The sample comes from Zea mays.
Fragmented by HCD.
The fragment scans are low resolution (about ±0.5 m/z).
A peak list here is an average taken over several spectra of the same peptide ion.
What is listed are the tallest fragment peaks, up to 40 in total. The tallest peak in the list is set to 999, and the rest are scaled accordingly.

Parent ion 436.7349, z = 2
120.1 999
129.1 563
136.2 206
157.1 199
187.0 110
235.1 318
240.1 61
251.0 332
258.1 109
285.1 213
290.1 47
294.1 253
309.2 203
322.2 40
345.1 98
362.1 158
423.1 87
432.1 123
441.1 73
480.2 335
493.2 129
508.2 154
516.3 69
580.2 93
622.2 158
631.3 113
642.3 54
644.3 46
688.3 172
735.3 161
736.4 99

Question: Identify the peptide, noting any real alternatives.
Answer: HIEAGAFK
Match confidence: 99%

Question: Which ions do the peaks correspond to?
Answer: 120.1 imm F; 129.1 y1-H2O; 251.0 b2; 290.1 b6²⁺; 294.1 y2; 362.1 b3-H2O; 423.1 a4; 480.2 a5; 493.2 y5; 508.2 b5; 622.2 y6; 735.3 y7; 736.4 y7 iso1